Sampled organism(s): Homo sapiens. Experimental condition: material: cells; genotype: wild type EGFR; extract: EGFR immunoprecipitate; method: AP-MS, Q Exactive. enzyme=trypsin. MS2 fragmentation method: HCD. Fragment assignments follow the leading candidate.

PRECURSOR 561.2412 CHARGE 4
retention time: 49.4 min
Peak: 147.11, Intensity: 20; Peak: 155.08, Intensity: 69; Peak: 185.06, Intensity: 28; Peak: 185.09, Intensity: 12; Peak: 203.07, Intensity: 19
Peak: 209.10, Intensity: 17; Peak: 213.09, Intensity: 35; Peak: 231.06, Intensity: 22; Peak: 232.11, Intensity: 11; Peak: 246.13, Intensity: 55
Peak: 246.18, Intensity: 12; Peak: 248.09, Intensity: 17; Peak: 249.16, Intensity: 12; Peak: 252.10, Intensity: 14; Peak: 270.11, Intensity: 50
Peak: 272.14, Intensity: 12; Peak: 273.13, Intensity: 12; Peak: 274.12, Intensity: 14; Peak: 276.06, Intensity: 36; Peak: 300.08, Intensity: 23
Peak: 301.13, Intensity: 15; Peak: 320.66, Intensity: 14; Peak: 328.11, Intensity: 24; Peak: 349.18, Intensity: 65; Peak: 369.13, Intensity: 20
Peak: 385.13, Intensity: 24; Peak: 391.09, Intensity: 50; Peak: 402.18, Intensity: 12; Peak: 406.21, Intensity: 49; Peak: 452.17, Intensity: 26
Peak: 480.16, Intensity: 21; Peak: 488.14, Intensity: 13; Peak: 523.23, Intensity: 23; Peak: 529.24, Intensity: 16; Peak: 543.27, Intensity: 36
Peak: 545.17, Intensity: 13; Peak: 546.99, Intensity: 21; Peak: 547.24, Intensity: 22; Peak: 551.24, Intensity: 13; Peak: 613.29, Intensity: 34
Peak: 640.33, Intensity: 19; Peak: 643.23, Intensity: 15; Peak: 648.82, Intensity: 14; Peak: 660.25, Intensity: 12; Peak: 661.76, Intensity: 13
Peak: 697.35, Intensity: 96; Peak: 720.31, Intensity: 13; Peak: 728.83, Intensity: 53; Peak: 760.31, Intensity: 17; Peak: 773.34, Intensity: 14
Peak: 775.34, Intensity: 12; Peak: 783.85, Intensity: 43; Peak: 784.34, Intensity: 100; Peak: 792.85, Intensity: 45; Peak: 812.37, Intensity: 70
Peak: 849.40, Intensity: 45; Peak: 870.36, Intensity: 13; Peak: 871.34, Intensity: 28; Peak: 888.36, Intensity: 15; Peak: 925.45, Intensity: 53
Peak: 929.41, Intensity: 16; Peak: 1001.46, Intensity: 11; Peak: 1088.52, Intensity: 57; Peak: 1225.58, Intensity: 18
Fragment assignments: 147.11 y1; 155.08 b2; 185.09 internal-PD-CO; 203.07 internal-DN(+0.98)-CO; 209.10 internal-AH; 213.09 internal-PD; 231.06 internal-DN(+0.98); 246.13 internal-C(+57.02)I-CO; 246.18 y2; 252.10 b3-H2O; 270.11 b3; 272.14 y4(2+); 273.13 internal-HY-CO; 274.12 internal-C(+57.02)I; 276.06 internal-N(+0.98)C(+57.02); 301.13 internal-HY; 320.66 y5(2+); 328.11 internal-PDN(+0.98); 349.18 y6(2+); 369.13 internal-C(+57.02)AH; 385.13 b4; 391.09 internal-DN(+0.98)C(+57.02); 402.18 internal-C(+57.02)IQ; 406.21 y3; 452.17 internal-GPHC(+57.02); 488.14 internal-PDN(+0.98)C(+57.02); 529.24 internal-HYID; 543.27 y4; 545.17 b5; 546.99 y18(4+); 547.24 y18(4+) 13C; 613.29 y10(2+); 640.33 y5; 648.82 y11(2+); 697.35 y6; 720.31 y12-NH3(2+); 728.83 y12(2+); 783.85 y13-H2O(2+); 784.34 y13-NH3(2+); 792.85 y13(2+); 812.37 y7; 849.40 y14(2+); 925.45 y8; 929.41 y15(2+); 1088.52 y9; 1225.58 y10
Plausible peptides:
1. GPDN(+0.98)C(+57.02)IQC(+57.02)AHYIDGPHC(+57.02)VK	99%
Matched intensity: 83% | Cleavages seen: 18 of 18 | Source protein: Epidermal growth factor receptor (EGFR, P00533) | Position in protein: 575-593 | Observed mass: 2240.936 Da